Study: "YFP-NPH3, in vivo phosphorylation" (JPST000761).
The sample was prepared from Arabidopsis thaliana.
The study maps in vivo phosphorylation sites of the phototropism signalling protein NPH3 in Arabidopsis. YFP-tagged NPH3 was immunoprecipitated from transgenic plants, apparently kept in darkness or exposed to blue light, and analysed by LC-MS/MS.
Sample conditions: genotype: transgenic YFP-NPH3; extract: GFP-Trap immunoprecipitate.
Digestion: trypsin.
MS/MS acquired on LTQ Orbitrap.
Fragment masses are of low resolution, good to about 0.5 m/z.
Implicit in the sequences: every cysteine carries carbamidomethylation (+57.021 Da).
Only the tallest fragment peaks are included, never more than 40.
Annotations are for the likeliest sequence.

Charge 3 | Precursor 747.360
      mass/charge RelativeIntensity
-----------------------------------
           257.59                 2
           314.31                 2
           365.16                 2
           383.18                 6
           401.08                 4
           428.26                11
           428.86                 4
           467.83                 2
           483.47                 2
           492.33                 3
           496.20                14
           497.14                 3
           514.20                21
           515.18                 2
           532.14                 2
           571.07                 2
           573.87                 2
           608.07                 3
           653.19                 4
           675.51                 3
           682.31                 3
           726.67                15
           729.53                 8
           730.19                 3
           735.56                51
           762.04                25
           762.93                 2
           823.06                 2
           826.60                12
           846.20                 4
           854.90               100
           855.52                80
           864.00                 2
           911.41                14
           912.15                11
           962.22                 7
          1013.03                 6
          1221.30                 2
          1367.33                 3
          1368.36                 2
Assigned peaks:
  855.52 y7
  428.26 y7++
  492.33 y8++
  573.87 y9++
  653.19 y11++
  726.67 y12++
  762.04 y13++
  826.60 y14++
  854.90 y15++
  911.41 y16++
  608.07 y16+++
  962.22 y17++
  675.51 y18+++
  532.14 b5
  496.20 y4-H2O
  401.08 b4-H2O
  514.20 y4 or b5-H2O
  497.14 y4-H2O isotope
Rank 1: ESTTLGEAM[Oxidation]GTYQPMIPNRK
Estimated confidence: firm, 99%
Chemical formula: C94H154N26O33S2 | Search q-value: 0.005 | Measured neutral mass: 2239.058 Da